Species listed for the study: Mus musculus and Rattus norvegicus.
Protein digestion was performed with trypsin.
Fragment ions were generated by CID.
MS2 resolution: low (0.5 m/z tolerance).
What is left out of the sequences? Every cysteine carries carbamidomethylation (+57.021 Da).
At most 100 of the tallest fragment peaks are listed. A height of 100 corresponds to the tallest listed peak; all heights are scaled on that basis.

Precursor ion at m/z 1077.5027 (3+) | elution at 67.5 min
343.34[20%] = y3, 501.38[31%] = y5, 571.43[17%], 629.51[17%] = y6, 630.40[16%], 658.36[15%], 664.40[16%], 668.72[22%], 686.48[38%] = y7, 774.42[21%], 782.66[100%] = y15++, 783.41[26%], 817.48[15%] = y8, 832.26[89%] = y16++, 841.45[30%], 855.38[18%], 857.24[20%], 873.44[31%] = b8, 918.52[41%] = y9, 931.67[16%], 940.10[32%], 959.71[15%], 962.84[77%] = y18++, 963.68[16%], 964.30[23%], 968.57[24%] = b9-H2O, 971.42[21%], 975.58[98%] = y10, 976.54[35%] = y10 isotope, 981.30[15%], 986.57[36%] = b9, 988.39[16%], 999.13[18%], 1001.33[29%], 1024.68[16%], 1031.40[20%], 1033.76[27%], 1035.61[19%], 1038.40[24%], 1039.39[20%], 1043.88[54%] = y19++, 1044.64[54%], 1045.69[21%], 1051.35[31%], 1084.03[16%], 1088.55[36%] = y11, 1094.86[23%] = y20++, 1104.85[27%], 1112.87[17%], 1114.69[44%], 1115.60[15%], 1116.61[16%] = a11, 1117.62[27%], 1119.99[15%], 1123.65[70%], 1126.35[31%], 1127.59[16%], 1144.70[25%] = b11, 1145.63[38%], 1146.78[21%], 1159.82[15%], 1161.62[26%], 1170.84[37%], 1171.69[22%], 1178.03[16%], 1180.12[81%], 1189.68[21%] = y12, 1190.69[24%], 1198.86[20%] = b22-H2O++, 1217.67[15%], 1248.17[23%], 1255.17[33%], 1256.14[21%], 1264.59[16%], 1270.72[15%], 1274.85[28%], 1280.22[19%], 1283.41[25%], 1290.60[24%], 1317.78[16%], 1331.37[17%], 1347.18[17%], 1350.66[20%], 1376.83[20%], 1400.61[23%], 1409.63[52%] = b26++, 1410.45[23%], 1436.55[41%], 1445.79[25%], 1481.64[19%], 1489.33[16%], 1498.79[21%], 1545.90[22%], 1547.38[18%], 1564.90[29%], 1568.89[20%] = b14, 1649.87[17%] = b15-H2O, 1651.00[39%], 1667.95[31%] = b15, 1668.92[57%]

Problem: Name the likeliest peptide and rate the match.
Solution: IEEATEEALGTYTCVPYNTLGTMGQSAPAR (99%)

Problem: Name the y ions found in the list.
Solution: y3, y5, y6, y7, y8, y9, y10, y11, y12, y15, y16, y18, y19 and y20.

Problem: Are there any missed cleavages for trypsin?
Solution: Zero.